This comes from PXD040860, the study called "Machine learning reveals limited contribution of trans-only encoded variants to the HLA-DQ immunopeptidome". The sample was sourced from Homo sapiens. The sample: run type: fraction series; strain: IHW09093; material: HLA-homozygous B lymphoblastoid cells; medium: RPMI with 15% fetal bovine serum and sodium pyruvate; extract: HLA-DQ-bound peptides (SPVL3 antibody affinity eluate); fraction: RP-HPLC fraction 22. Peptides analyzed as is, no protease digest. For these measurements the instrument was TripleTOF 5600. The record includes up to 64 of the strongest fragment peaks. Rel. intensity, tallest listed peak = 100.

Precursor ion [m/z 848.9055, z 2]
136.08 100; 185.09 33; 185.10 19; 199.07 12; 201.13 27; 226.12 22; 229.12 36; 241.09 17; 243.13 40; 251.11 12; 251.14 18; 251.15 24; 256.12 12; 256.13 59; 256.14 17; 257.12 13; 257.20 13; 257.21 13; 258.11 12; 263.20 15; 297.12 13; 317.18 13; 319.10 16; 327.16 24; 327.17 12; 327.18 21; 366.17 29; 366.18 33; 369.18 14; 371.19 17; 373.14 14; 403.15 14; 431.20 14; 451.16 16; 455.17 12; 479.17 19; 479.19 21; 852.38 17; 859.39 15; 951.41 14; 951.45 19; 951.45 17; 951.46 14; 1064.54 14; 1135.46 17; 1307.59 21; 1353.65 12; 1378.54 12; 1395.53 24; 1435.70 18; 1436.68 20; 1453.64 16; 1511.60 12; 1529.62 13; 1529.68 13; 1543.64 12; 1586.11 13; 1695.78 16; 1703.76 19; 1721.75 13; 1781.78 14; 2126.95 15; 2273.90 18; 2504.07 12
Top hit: LHDINSDGVLDEQEL
Chance of being right: 90%
Chemical formula: C71H113N19O29
Mass error: +0.8 ppm
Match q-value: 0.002
Measured neutral mass: 1695.796 Da
Order not fixed by the main ion series: L1-H2, I4-G8, D11-Q13, E14-L15
Explained peaks:
136.08 100 (n/a); 185.09 33 (n/a); 185.10 19 (n/a); 199.07 12 (n/a); 201.13 27 (n/a); 226.12 22 (n/a); 229.12 36 (n/a); 241.09 17 (n/a); 243.13 40 (y2-H2O); 251.11 12 (n/a); 251.14 18 (n/a); 251.15 24 (b2); 256.12 12 (n/a); 256.13 59 (n/a); 256.14 17 (n/a); 257.12 13 (n/a); 257.20 13 (n/a); 257.21 13 (n/a); 258.11 12 (n/a); 263.20 15 (n/a); 297.12 13 (n/a); 317.18 13 (n/a); 319.10 16 (n/a); 327.16 24 (n/a); 327.17 12 (n/a); 327.18 21 (n/a); 366.17 29 (n/a); 366.18 33 (b3); 369.18 14 (n/a); 371.19 17 (y3-H2O); 373.14 14 (n/a); 403.15 14 (n/a); 431.20 14 (n/a); 451.16 16 (n/a); 455.17 12 (n/a); 479.17 19 (n/a); 479.19 21 (n/a); 852.38 17 (b8); 859.39 15 (n/a); 951.41 14 (n/a); 951.45 19 (n/a); 951.45 17 (b9); 951.46 14 (n/a); 1064.54 14 (b10); 1135.46 17 (n/a); 1307.59 21 (n/a); 1353.65 12 (n/a); 1378.54 12 (n/a); 1395.53 24 (n/a); 1435.70 18 (n/a); 1436.68 20 (b13); 1453.64 16 (n/a); 1511.60 12 (n/a); 1529.62 13 (n/a); 1529.68 13 (n/a); 1543.64 12 (n/a); 1586.11 13 (n/a); 1695.78 16 (n/a); 1703.76 19 (n/a); 1721.75 13 (n/a); 1781.78 14 (n/a); 2126.95 15 (n/a); 2273.90 18 (n/a); 2504.07 12 (n/a)